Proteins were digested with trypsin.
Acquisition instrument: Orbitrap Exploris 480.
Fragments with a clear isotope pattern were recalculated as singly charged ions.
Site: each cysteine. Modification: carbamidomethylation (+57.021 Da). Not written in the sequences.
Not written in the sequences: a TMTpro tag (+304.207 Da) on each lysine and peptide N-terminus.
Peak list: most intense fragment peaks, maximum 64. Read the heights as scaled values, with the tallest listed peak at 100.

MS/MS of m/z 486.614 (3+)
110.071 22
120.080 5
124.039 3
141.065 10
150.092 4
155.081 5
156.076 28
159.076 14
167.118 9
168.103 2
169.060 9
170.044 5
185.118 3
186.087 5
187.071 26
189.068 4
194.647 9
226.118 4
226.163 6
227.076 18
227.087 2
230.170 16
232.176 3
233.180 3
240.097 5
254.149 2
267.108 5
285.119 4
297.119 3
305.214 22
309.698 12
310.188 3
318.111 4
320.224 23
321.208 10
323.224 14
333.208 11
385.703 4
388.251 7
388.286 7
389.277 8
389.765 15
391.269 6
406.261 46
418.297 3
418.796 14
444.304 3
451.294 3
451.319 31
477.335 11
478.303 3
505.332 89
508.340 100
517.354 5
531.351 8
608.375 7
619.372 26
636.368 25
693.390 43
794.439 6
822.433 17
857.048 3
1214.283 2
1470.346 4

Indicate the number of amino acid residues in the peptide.
Number of residues: 8.

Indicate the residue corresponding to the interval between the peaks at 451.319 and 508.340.
Here the gap is 57.021, a match for glycine (G) with its residue mass of 57.021.

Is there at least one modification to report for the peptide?
None.

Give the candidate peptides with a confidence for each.
TVMGEQGK
Est. probability: 99%

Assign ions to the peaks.
451.319	y1+
226.163	y1++
508.340	y2+
406.261	b1+
505.332	b2+
636.368	b3+
693.390	b4+
822.433	b5+
619.372	y3-NH3+
310.188	y3-NH3++
477.335	a2+
608.375	a3+
794.439	a5+
159.076	internal GE-CO
169.060	internal GE-H2O
186.087	internal QG
187.071	internal GE
189.068	internal MG
318.111	internal MGE
305.214	tag ion

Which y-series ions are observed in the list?
y1 and y2.

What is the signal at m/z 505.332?
Identity of m/z 505.332: b2+ - the first 2 residues (TV), charge 1+.

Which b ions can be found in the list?
b1, b2, b3, b4 and b5.

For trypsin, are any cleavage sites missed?
No missed sites.